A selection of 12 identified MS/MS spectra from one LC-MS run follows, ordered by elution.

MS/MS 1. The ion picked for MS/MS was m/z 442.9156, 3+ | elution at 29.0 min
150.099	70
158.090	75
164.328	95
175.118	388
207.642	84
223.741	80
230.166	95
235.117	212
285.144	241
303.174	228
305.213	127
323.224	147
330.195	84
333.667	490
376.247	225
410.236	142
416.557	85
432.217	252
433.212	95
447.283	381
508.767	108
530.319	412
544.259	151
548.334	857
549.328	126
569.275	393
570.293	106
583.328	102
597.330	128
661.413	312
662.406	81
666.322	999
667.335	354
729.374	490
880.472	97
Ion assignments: y1 +R 175.118; y2 +Q 303.174; y3 +E 432.217; y4 +H 569.275; y4^2+ 285.144; y5 +P 666.322; y5^2+ 333.667; y7 +TL 880.472; b1 +(tmtpro)-A 376.247; b2 +A 447.283; b3 +T 548.334; b4 +L 661.413; y1-NH3 158.090; b3-H2O 530.319; int. PH 235.117; tag ion 305.213
Possible identities:
1) (tmtpro)-AATLPHEQR, firm, 99%

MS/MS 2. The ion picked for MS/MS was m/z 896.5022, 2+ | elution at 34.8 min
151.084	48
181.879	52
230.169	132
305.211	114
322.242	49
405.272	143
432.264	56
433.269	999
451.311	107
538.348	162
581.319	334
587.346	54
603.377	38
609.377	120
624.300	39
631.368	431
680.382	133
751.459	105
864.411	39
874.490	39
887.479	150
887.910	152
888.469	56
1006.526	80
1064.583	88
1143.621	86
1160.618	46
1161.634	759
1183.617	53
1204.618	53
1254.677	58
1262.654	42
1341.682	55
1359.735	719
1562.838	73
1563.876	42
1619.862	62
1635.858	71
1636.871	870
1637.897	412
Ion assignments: y1 +K(tmtpro) 451.311; y2 +S 538.348; y3 +A 609.377; y5 +AA 751.459; y8 +PSE 1064.583; y9 +P 1161.634; y9^2+ 581.319; y11 +PT 1359.735; b1 +(tmtpro)-Q 433.269; b3 +PT 631.368; b9 1183.617; b11 +AS 1341.682; y9-H2O 1143.621; a1 405.272; a3 603.377; tag ion 305.211
Possible identities:
1) (tmtpro)-QPTPPSEAAASK(tmtpro), firm, 99%

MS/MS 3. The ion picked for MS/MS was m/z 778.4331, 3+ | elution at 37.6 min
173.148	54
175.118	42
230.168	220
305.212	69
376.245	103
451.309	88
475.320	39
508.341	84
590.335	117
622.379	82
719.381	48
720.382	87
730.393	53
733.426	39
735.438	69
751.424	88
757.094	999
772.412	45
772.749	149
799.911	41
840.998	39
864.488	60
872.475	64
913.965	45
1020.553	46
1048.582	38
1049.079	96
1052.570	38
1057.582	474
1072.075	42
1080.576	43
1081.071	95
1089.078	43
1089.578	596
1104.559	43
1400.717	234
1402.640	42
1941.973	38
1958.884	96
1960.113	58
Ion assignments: y1 +K(tmtpro) 451.309; y2 +G 508.341; y3 +N 622.379; y5 +EL 864.488; y10^2+ 872.475; b1 +(tmtpro)-A 376.245; b2 +V 475.320; b3 +D 590.335; b4 +E 719.381; b9^2+ 799.911; precursor-CH4SO^3+ 757.094; precursor-H2O^3+ 772.412; precursor-NH3^3+ 772.749; tag ion 305.212
Possible identities:
1) (tmtpro)-AVDEM(ox)NGK(tmtpro)ELNGK(tmtpro), good, 90%

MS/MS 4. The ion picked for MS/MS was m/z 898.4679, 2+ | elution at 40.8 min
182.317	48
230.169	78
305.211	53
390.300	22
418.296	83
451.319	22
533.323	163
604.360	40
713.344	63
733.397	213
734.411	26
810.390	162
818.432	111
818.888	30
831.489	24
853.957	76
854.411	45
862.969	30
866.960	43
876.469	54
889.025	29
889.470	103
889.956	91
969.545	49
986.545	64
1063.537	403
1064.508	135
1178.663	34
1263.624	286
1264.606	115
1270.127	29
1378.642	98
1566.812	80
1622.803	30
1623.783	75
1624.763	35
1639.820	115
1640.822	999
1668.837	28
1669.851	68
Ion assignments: y7 713.344; y8 +P 810.390; y10 +PR 1063.537; y12 +AE 1263.624; y13 +D 1378.642; b1 +(tmtpro)-L 418.296; b2 +D 533.323; b3 +A 604.360; b4 +E 733.397; b6 +PR 986.545; b12^2+ 818.432; b13^2+ +A 853.957; b6-NH3 969.545; a1 390.300; precursor-H2O^2+ 889.470; precursor-NH3^2+ 889.956; tag ion 305.211
Possible identities:
1) (tmtpro)-LDAEPRPPPTQEAA, firm, 99%

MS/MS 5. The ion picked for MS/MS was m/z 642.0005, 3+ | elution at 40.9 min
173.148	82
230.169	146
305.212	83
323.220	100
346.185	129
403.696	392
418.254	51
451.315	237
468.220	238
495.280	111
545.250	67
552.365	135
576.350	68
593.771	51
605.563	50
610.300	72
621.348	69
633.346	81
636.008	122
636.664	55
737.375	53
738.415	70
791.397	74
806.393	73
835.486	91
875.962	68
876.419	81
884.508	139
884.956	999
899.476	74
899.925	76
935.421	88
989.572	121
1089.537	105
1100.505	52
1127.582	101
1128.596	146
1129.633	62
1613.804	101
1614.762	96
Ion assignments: y1 +K(tmtpro) 451.315; y2 +T 552.365; y4 +PW 835.486; y4^2+ 418.254; y6 +PG 989.572; y6^2+ 495.280; b2 +(tmtpro)-RD 576.350; b3^2+ +D 346.185; b4 +D 806.393; b4^2+ 403.696; b5 +E 935.421; b5^2+ 468.220; b7^2+ +PG 545.250; b8^2+ +P 593.771; precursor-H2O^3+ 636.008; tag ion 305.212
Possible identities:
1) (tmtpro)-RDDDEPGPWTK(tmtpro), firm, 99%

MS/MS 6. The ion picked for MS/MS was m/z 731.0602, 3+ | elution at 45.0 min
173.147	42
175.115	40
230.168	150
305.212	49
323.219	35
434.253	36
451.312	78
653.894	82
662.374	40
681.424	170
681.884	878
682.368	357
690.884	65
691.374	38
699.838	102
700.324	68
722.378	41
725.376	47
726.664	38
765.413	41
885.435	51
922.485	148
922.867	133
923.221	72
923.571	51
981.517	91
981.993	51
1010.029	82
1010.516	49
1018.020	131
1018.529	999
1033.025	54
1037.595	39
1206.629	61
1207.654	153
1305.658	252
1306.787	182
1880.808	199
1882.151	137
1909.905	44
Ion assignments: y1 +K(tmtpro) 451.312; y6 1037.595; y8 +LR 1306.787; y8^2+ 653.894; b5 885.435; b9^2+ 699.838
Possible identities:
1) (tmtpro)-SNYSELREDIQTK(tmtpro), good, 90%

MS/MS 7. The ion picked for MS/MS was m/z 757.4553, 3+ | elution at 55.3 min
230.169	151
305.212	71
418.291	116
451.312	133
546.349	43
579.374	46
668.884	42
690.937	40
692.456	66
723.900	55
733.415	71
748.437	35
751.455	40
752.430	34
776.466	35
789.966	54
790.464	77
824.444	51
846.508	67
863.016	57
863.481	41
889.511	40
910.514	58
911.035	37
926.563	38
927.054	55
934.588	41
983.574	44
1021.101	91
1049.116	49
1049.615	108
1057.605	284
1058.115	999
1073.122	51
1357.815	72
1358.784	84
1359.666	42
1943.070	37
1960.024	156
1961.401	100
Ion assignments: y1 +K(tmtpro) 451.312; y2 +Q 579.374; y3 +L 692.456; y5 +EL 934.588; y9^2+ 863.016; y10^2+ +Q 927.054; b1 +(tmtpro)-L 418.291; b2 +Q 546.349; b7^2+ 733.415; b8^2+ +L 789.966; b9^2+ +L 846.508; precursor-H2O^3+ 751.455; tag ion 305.212; b8^2+ isotope 790.464
Possible identities:
1) (tmtpro)-LQTEK(tmtpro)QELLQK(tmtpro), good, 90%

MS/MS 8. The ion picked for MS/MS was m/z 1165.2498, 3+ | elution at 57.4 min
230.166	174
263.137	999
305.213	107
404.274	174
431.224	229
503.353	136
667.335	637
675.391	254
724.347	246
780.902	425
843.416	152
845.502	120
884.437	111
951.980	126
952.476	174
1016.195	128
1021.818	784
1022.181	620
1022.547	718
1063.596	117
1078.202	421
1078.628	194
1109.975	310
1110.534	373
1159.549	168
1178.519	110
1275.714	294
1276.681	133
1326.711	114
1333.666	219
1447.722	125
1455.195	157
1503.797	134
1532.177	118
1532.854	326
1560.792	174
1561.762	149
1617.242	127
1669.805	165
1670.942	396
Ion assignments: y2 +PF 263.137; y4 +PA 431.224; y8 843.416; y9 +K(tmtpro) 1275.714; b2 +(tmtpro)-VV 503.353; b4 +GD 675.391; b10 1333.666; b10^2+ 667.335; b11 +N 1447.722; b11^2+ 724.347; b12 +L 1560.792; b12^2+ 780.902; b16^2+ 951.980; tag ion 305.213; b16^2+ isotope 952.476
Possible identities:
1) (tmtpro)-VVGDRENGSDNLPSSAGSGDK(tmtpro)PLSDPAPF, good, 90%

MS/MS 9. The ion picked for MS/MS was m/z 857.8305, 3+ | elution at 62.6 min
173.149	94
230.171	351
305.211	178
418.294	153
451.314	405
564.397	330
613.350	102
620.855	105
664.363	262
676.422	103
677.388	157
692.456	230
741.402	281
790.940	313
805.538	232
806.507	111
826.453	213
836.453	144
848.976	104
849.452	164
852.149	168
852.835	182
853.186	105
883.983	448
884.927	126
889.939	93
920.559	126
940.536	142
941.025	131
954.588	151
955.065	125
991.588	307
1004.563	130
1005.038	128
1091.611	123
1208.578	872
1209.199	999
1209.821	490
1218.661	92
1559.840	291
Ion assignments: y1 +K(tmtpro) 451.314; y2 +L 564.397; y3 +Q 692.456; y4 +L 805.538; y5 +D 920.559; y6 +A 991.588; y11^2+ 954.588; b1 +(tmtpro)-L 418.294; b3 +MD 664.363; b5^2+ +K(tmtpro)E 613.350; b6^2+ +Q 677.388; b7^2+ +Q 741.402; b8^2+ +V 790.940; b9^2+ +A 826.453; b10^2+ +D 883.983; b11^2+ +L 940.536; b12^2+ +Q 1004.563; precursor-NH3^3+ 852.149; tag ion 305.211
Possible identities:
1) (tmtpro)-LMDK(tmtpro)EQQVADLQLK(tmtpro), firm, 99%

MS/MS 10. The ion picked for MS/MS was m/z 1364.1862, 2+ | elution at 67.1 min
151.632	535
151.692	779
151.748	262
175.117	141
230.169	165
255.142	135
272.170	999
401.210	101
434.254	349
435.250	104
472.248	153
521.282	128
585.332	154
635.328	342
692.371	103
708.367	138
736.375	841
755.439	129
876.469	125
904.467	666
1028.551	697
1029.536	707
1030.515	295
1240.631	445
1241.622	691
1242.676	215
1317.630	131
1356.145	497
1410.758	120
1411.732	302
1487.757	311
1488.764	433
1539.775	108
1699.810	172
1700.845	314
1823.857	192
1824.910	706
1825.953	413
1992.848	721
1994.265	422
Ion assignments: y1 +R 175.117; y2 +P 272.170; y3 +E 401.210; y4 +A 472.248; y5 +I 585.332; y7 +GI 755.439; y9 +SW 1028.551; y11 +PD 1240.631; b1 +(tmtpro)-E 434.254; b2 +S 521.282; b3 +N 635.328; b4 +T 736.375; b6 +PA 904.467; b10 1317.630; b12 +GL 1487.757; b14 +PD 1699.810; y2-NH3 255.142; a6 876.469; b12 isotope 1488.764
Possible identities:
1) (tmtpro)-ESNTPAPSTQGLPDSWGIIAEPR, firm, 99%

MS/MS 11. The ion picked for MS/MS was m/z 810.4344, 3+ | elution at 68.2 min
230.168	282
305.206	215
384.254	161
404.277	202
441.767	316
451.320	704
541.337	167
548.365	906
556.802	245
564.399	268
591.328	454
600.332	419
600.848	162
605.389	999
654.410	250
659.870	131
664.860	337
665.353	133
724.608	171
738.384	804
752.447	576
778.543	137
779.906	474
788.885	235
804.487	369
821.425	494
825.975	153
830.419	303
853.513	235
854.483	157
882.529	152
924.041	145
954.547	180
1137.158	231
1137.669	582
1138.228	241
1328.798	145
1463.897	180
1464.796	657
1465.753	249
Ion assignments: y1 +K(tmtpro) 451.320; y2 +P 548.365; y3 +G 605.389; y4 +F 752.447; y5 +T 853.513; y6 +T 954.547; b1 +(tmtpro)-V 404.277; b2 +H 541.337; b3 +I 654.410; b4^2+ +L 384.254; b5 +D 882.529; b5^2+ 441.767; b7^2+ +TE 556.802; b8^2+ +S 600.332; b10^2+ +FE 738.384; b8-H2O^2+ 591.328; b9-H2O^2+ 664.860; b11-H2O^2+ 779.906; b12-H2O^2+ 830.419
Possible identities:
1) (tmtpro)-VHILDTESFETTFGPK(tmtpro), firm, 99%

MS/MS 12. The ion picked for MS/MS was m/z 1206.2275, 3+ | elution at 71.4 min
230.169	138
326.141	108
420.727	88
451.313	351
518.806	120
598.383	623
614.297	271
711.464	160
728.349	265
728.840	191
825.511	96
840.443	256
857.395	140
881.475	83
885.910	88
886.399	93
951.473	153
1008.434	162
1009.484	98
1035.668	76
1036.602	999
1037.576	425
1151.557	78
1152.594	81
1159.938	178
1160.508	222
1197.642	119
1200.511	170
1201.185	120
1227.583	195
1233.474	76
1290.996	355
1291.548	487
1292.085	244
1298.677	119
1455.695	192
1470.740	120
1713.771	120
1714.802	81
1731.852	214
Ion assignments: y1 +K(tmtpro) 451.313; y2 +F 598.383; y3 +I 711.464; y4 +N 825.511; y6 +PN 1036.602; y6^2+ 518.806; y8 +FD 1298.677; y10 +GD 1470.740; b4 840.443; b4^2+ 420.727; b8 1227.583; b8^2+ 614.297; b10 +LD 1455.695; b10^2+ 728.349; b12 +EE 1713.771; b12^2+ 857.395; b13^2+ +G 885.910; b15^2+ +MN 1008.434; int. PNN 326.141
Possible identities:
1) (tmtpro)-TRYDSGQDLDEEGMNMGDFDPNNIFK(tmtpro), good, 90%

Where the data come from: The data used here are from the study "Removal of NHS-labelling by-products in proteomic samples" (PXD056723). Species in the dataset: Homo sapiens and Bos taurus. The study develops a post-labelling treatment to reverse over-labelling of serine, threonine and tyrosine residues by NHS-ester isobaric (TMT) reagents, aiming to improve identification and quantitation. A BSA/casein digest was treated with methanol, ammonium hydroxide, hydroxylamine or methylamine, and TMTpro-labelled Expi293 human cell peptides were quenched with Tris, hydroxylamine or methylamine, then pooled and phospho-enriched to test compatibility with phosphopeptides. Conditions of this sample: strain: Expi293; material: cell line tryptic peptides; treatment: Tris quench. Proteins were proteolysed with trypsin. MS/MS on Orbitrap Ascend, fragmentation by HCD.